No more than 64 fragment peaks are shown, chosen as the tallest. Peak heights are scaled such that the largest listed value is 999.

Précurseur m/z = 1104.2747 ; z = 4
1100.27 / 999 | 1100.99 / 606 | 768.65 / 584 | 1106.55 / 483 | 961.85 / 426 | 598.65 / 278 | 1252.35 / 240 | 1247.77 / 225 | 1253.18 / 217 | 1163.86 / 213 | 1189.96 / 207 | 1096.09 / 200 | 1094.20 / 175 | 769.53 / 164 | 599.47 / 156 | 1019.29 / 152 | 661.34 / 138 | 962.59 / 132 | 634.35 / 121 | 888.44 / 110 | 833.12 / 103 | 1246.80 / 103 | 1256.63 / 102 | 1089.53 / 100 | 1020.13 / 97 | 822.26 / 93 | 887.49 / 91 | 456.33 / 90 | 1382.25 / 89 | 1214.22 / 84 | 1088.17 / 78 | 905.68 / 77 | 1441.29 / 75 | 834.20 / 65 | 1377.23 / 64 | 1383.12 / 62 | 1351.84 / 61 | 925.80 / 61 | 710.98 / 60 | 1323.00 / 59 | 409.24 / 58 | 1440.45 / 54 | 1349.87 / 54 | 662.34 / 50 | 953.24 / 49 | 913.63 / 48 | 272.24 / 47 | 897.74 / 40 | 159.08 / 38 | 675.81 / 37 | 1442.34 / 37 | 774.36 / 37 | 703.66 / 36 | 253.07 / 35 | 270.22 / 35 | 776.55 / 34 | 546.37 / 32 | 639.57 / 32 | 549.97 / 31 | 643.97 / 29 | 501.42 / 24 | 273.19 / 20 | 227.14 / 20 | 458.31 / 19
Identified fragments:
Imm-W	159.08
b2-NH3	253.07
b2	270.22
y2	272.24
y3	409.24
b4	546.37
y5-NH3	634.35
y10++	639.57
b5	661.34
b5 isotope	662.34
b11++	710.98
b12++	768.65
y14++	897.74
b7-NH3	913.63
y15++	961.85
y16++	1019.29
b18++	1189.96
y29+++	1252.35
y22++	1440.45
Peptide matches:
1. LRFEDRIPTYEDQWSYYDDKQPYQPRPFENQHPR [very likely]
PTMs: none; Calculated mass: 4413.0628 Da; Precursor error: +1.6 ppm; Matched intensity: 29%; Backbone bonds with an ion: 11 of 33; Source protein: Tight junction protein 1 (Tjp1, P39447); Residues: 1078-1111; Stretches of unproven order: L1-R2, F3-E4, R6-E11, Q13-D18, Q21-Q24, P25-Q31, P33-R34

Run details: Taxon: Mus musculus. Experimental condition: strain: TX1072 female embryonic stem cell line or derived clone; material: embryonic stem cell nuclear extract; extract: anti-FLAG immunoprecipitation, on-bead digest. Cleaved with trypsin. Instrument: Orbitrap Fusion; fragmentation: HCD. MS2 resolution: low (0.5 m/z tolerance).